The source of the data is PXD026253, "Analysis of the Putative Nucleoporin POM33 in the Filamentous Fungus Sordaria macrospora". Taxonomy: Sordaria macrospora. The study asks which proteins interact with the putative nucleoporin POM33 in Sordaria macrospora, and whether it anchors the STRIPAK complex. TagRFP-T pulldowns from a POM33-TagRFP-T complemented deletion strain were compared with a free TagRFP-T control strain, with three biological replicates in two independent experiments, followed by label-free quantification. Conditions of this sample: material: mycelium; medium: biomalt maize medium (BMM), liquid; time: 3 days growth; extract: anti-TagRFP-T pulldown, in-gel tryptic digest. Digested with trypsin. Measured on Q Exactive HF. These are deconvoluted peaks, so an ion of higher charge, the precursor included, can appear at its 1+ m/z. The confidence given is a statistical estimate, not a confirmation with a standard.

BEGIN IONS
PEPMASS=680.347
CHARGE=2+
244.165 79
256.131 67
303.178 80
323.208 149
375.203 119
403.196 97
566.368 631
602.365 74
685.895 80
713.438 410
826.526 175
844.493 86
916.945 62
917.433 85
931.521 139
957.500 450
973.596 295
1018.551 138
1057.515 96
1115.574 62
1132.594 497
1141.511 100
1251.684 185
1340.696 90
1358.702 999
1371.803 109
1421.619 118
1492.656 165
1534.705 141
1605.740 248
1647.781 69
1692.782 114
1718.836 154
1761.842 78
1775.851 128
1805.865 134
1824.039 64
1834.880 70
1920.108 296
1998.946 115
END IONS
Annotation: b_3+ = 256.131; y_2+ = 303.178; a_4+ = 375.203; b_4+ = 403.196; y_8+ = 957.500; b_10+ = 1057.515
Best candidate: TPGFPTLIDDQR [90%]
Theoretical neutral mass: 1358.6830 Da; Bonds covered: 3 of 11; Taxon: Sordaria macrospora; Measured neutral mass: 1358.679 Da; Residues whose order the peaks leave open: T1-G3, P5-D10, Q11-R12